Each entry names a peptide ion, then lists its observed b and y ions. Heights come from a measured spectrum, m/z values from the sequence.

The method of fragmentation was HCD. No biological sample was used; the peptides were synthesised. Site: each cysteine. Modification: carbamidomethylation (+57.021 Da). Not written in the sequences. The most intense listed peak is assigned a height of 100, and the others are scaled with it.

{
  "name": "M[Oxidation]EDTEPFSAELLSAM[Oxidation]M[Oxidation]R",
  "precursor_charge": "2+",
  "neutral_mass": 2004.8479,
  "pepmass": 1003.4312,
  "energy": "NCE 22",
  "mz": [175.1190, 277.0853, 322.1544, 392.1122, 469.1898, 493.1599, 540.2269, 622.2025, 627.2589, 692.8336, 719.2552, 740.3430, 757.3549, 807.8787, 853.4270, 865.3922, 866.3237, 953.3557, 982.4696, 1024.3928, 1053.5067, 1140.5388, 1153.4354, 1266.5194, 1287.6072, 1379.6035, 1384.6599, 1466.6355, 1513.7025, 1537.6726, 1614.7502, 1684.7080, 1729.7771, 1831.7434],
  "ab": [5, 19, 6, 22, 18, 24, 21, 100, 93, 16, 2, 31, 3, 1, 21, 3, 11, 8, 23, 10, 14, 19, 10, 10, 3, 19, 87, 3, 7, 2, 3, 1, 3, 1],
  "assignment": ["y1", "b2", "y2", "b3", "y3", "b4", "y4", "b5", "y5", "y12^2+", "b6", "y6", "y13^2+", "y14^2+", "y7", "y15^2+", "b7", "b8", "y8", "b9", "y9", "y10", "b10", "b11", "y11", "b12", "y12", "b13", "y13", "b14", "y14", "b15", "y15", "b16"]
}

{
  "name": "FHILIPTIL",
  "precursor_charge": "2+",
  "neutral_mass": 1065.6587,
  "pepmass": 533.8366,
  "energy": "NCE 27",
  "mz": [132.1019, 245.1860, 285.1346, 361.2234, 398.2187, 411.7473, 443.2864, 468.2893, 511.3027, 624.3868, 721.4396, 822.4872, 935.5713],
  "ab": [18, 19, 10, 4, 17, 6, 16, 1, 35, 100, 2, 47, 11],
  "assignment": ["y1", "y2", "b2", "b6^2+", "b3", "b7^2+", "y4", "b8^2+", "b4", "b5", "b6", "b7", "b8"]
}

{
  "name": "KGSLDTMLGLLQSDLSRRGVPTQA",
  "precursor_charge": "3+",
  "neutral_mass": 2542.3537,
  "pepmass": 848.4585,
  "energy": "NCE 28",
  "mz": [186.1237, 218.1135, 273.1557, 386.2398, 416.2140, 501.2667, 542.8147, 602.3144, 733.3549, 764.4155, 820.9576, 830.4348, 846.4390, 849.4683, 906.0103, 971.5306, 971.5381, 1022.0544, 1064.5808, 1079.5679, 1136.1099, 1179.6260, 1199.6492, 1208.1366],
  "ab": [13, 3, 7, 14, 21, 30, 44, 6, 9, 9, 11, 9, 13, 63, 42, 34, 34, 79, 8, 71, 16, 26, 5, 100],
  "assignment": ["b2", "y2", "b3", "b4", "y4", "b5", "y10^2+", "b6", "b7", "y14^2+", "y15^2+", "b16^2+", "b8", "y16^2+", "y17^2+", "y18^2+", "y9", "y19^2+", "b20^2+", "y20^2+", "y21^2+", "y22^2+", "y11", "y23^2+"]
}

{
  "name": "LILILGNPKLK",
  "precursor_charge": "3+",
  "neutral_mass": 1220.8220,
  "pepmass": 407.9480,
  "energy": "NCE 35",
  "mz": [147.1128, 227.1754, 243.1759, 260.1969, 300.1974, 328.7081, 340.2595, 385.2502, 388.2918, 441.7922, 485.3446, 498.3342, 599.3875, 656.4090, 769.4930, 882.5771, 995.6612],
  "ab": [13, 91, 1, 10, 2, 1, 9, 16, 3, 7, 47, 2, 8, 59, 100, 15, 2],
  "assignment": ["y1", "b2", "y4^2+", "y2", "y5^2+", "y6^2+", "b3", "y7^2+", "y3", "y8^2+", "y4", "y9^2+", "y5", "y6", "y7", "y8", "y9"]
}

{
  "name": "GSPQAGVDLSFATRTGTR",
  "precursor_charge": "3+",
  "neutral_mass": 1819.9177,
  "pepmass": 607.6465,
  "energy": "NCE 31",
  "mz": [145.0608, 175.1190, 370.1721, 434.2358, 441.2092, 455.2487, 498.7647, 555.3067, 612.8202, 662.3544, 690.8651, 694.3519, 726.3837, 773.3864, 790.4130, 838.9394],
  "ab": [2, 3, 1, 1, 3, 1, 4, 21, 14, 7, 57, 1, 100, 1, 32, 14],
  "assignment": ["b2", "y1", "b4", "y4", "b5", "y8^2+", "y9^2+", "y10^2+", "y11^2+", "y12^2+", "y13^2+", "b14^2+", "y14^2+", "b16^2+", "y15^2+", "y16^2+"]
}

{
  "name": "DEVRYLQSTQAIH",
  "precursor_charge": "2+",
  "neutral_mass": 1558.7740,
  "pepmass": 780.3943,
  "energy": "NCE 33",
  "mz": [156.0768, 245.0768, 269.1608, 340.1979, 344.1452, 452.7298, 468.2565, 496.2458, 500.2463, 546.7697, 569.3042, 610.7990, 646.3175, 656.3362, 658.3595, 663.3097, 776.3937, 784.3948, 904.4523, 991.4843, 1092.5320, 1220.5906, 1291.6277, 1404.7118],
  "ab": [100, 4, 16, 5, 1, 5, 1, 2, 2, 1, 1, 1, 5, 2, 5, 2, 5, 1, 7, 3, 4, 4, 10, 7],
  "assignment": ["y1", "b2", "y2", "y3", "b3", "b7^2+", "y4", "b8^2+", "b4", "b9^2+", "y5", "b10^2+", "b11^2+", "y6", "y11^2+", "b5", "b6", "y7", "b7", "b8", "b9", "b10", "b11", "b12"]
}

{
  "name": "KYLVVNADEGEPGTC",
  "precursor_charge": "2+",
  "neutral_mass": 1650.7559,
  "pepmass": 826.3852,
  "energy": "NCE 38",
  "mz": [179.0485, 280.0962, 292.1656, 337.1176, 405.2496, 434.1704, 504.3181, 603.3865, 717.4294, 788.4665, 903.4935, 1032.5360, 1089.5575, 1218.6001],
  "ab": [99, 52, 6, 15, 14, 100, 22, 11, 2, 3, 3, 1, 2, 3],
  "assignment": ["y1", "y2", "b2", "y3", "b3", "y4", "b4", "b5", "b6", "b7", "b8", "b9", "b10", "b11"]
}

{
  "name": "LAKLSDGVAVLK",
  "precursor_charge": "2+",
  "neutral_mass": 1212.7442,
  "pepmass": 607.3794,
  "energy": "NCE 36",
  "mz": [147.1128, 185.1284, 260.1969, 313.2234, 359.2653, 426.3075, 430.3024, 513.3395, 515.3188, 550.8373, 586.3923, 628.3665, 685.3879, 701.4192, 784.4564, 788.4512, 855.4935, 901.5353, 954.5618, 1029.6302, 1100.6674],
  "ab": [58, 18, 57, 21, 25, 50, 27, 6, 35, 14, 36, 5, 5, 20, 11, 100, 20, 85, 8, 17, 7],
  "assignment": ["y1", "b2", "y2", "b3", "y3", "b4", "y4", "b5", "y10^2+", "y11^2+", "y6", "b6", "b7", "y7", "b8", "y8", "b9", "y9", "b10", "y10", "y11"]
}

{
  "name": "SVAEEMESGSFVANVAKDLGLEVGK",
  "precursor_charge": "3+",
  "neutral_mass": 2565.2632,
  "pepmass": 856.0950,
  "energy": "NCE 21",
  "mz": [147.1128, 187.1077, 204.1343, 258.1448, 303.2027, 387.1874, 516.2300, 564.8348, 602.3508, 621.8563, 647.2705, 657.3748, 706.9090, 776.3131, 780.4432, 823.9592, 830.4618, 852.4700, 863.3452, 895.9860, 960.5073, 1026.0275, 1090.5488, 1155.0701, 1182.0754, 1190.5886],
  "ab": [3, 67, 3, 39, 2, 29, 32, 2, 4, 6, 15, 10, 6, 14, 14, 12, 2, 68, 10, 96, 79, 96, 73, 47, 6, 100],
  "assignment": ["y1", "b2", "y2", "b3", "y3", "b4", "b5", "y11^2+", "y6", "y12^2+", "b6", "y13^2+", "y14^2+", "b7", "y15^2+", "y16^2+", "y8", "y17^2+", "b8", "y18^2+", "y19^2+", "y20^2+", "y21^2+", "y22^2+", "b23^2+", "y23^2+"]
}

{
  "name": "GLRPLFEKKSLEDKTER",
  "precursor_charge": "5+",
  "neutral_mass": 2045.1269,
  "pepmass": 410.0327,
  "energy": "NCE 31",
  "mz": [164.1106, 171.1128, 175.1190, 203.1082, 212.6370, 267.1557, 269.1790, 304.1616, 324.6692, 327.2139, 342.7132, 369.1998, 389.1905, 405.2092, 407.2345, 411.8981, 424.2667, 445.7325, 454.9123, 489.2485, 503.9351, 505.2840, 533.3042, 537.3508, 541.6298, 553.2960, 573.9807, 578.8455, 617.3435, 648.3311, 681.8648, 684.4191, 755.3990, 757.4223, 777.3737, 811.9410, 813.4617, 890.4578, 941.5567, 977.4898, 1105.5848],
  "ab": [24, 12, 47, 7, 1, 24, 4, 30, 48, 100, 1, 3, 11, 95, 5, 20, 16, 10, 9, 35, 63, 1, 27, 48, 10, 37, 4, 1, 23, 19, 10, 4, 5, 1, 15, 1, 3, 4, 1, 16, 4],
  "assignment": ["b3^2+", "b2", "y1", "y3^2+", "b4^2+", "y4^2+", "b5^2+", "y2", "y5^2+", "b3", "b6^2+", "y9^3+", "y6^2+", "y3", "b7^2+", "y10^3+", "b4", "y7^2+", "y11^3+", "y8^2+", "y12^3+", "b13^3+", "y4", "b5", "y13^3+", "y9^2+", "y14^3+", "b10^2+", "y10^2+", "y5", "y11^2+", "b6", "y12^2+", "b13^2+", "y6", "y13^2+", "b7", "y7", "b8", "y8", "y9"]
}